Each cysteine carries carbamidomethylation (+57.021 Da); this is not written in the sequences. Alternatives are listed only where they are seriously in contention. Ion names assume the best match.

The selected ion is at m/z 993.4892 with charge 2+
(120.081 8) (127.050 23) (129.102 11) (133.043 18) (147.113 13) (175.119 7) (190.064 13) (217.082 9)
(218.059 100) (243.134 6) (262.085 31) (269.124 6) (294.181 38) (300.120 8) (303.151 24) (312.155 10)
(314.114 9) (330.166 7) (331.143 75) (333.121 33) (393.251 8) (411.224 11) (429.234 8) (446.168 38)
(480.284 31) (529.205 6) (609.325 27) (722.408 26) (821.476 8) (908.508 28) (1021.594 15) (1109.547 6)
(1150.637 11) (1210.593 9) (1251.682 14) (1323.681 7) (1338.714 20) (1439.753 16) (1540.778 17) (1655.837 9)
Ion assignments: [(147.113, "y1"), (294.181, "y2"), (393.251, "y3"), (480.284, "y4"), (609.325, "y5"), (722.408, "y6"), (821.476, "y7"), (908.508, "y8"), (1021.594, "y9"), (1150.637, "y10"), (1251.682, "y11"), (1338.714, "y12"), (1439.753, "y13"), (1655.837, "y15"), (218.059, "b2"), (331.143, "b3"), (446.168, "b4"), (129.102, "y1-H2O"), (529.205, "b5-H2O"), (133.043, "a1"), (190.064, "a2"), (303.151, "a3"), (217.082, "internal-DT"), (243.134, "internal-EI"), (312.155, "internal-LDT-H2O"), (330.166, "internal-LDT"), (429.234, "internal-EISV"), (120.081, "imm F")]
Peptide call: CGLDTTSTEISVIESVFK (prob. 99%)
Chemical formula: C85H140N20O32S | Theoretical neutral mass: 1984.9663 Da | Backbone bonds with an ion: 16 of 17 | Specificity: one end was not made by the enzyme

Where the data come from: The study covers Spodoptera frugiperda and Trichoplusia ni. Experimental condition: strain: Sf21; material: cells; extract: tryptic peptides, high pH reversed-phase prefractionated; method: MaxQuant Andromeda peak list, HCD FTMS. Digestion: trypsin. Charge deconvolution was applied to those fragments whose charge was readable.